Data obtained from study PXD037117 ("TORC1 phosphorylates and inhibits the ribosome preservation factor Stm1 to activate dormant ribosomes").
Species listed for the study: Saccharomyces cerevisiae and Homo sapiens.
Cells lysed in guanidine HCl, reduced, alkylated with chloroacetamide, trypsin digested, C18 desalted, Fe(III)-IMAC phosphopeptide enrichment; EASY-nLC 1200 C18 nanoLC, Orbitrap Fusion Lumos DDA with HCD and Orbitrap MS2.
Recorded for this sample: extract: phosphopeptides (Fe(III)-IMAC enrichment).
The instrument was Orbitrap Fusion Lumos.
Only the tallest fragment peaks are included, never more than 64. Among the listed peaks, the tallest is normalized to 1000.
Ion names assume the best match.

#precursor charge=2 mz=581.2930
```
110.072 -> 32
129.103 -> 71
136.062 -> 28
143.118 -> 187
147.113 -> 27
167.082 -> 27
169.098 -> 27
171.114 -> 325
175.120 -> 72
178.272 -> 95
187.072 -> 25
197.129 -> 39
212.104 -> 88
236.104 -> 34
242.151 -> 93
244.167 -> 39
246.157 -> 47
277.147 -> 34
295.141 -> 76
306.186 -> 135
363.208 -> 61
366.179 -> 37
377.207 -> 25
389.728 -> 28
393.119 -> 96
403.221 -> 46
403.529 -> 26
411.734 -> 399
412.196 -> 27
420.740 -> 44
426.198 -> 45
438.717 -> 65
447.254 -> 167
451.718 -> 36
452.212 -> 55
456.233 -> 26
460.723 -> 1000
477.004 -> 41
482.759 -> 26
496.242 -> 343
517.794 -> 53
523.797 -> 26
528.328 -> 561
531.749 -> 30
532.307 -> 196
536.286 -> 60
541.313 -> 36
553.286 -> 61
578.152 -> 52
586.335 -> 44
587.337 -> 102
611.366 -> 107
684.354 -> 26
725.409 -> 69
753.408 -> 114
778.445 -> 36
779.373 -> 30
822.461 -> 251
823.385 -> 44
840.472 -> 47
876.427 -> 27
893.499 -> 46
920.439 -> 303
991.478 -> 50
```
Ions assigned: 143.118 = a2+ | 169.098 = AP internal | 171.114 = b2+ | 175.120 = y1+ | 212.104 = PN internal | 242.151 = b3+ | 246.157 = y2+ | 306.186 = y6-H3PO4++ | 363.208 = y7-H3PO4++ | 393.119 = PNT[Phospho] internal | 411.734 = y8-H3PO4++ | 412.196 = y7++ | 447.254 = y9-H3PO4++ | 451.718 = y8-H2O++ | 452.212 = y8-NH3++ | 460.723 = y8++ | 496.242 = y9++ | 528.328 = y5+ | 532.307 = p-H3PO4++ | 536.286 = b6-H3PO4+ | 611.366 = y6-H3PO4+ | 725.409 = y7-H3PO4+ | 822.461 = y8-H3PO4+ | 823.385 = y7+ | 893.499 = y9-H3PO4+ | 920.439 = y8+ | 991.478 = y9+
Best match: GLAPNT[Phospho]PGKAR
Probability: 99%
PTMs: phosphorylation on T6
Calculated monoisotopic mass: 1160.5703 Da
Intensity explained: 75%
Cleavages seen: 6 of 10
Neutral mass: 1160.571 Da
Stretches of unproven order: G1-L2, N5-T6, P7-K9